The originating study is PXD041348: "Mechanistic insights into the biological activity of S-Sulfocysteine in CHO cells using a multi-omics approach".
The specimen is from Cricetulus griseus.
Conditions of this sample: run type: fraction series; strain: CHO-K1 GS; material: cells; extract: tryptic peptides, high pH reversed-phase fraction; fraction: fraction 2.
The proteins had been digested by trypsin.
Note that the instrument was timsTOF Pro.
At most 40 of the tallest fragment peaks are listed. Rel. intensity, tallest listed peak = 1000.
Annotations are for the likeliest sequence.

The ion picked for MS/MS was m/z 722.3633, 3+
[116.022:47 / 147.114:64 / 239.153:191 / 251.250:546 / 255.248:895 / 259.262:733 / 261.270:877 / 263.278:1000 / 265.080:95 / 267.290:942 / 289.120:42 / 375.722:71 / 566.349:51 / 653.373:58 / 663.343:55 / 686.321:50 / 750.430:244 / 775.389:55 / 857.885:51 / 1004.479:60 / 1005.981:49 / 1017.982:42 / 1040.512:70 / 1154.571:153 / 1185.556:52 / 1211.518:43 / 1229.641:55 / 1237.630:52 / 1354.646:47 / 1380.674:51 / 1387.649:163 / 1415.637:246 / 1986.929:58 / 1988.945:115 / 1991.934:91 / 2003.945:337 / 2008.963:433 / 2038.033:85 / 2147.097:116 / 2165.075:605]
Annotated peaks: 566.349 y2 +DK(tmtpro), 653.373 y3 +S, 750.430 y4 +P, 375.722 y4(2+), 1154.571 b7, 1415.637 b9 +TC(cam), 857.885 b12(2+) +PSD, 775.389 b4-NH3, 1237.630 b8-H2O, 1387.649 a9, 2165.075 p
Rank 1: (tmtpro)-SRDEFTNTC(cam)PSDK(tmtpro) (85%); else anything else (15%)
Mass error: -1.6 ppm; Matched intensity: 19%; Backbone bonds with an ion: 5 of 12; Cleavage: one end was not made by the enzyme; Residues whose order the peaks leave open: S1-N7, T8-C9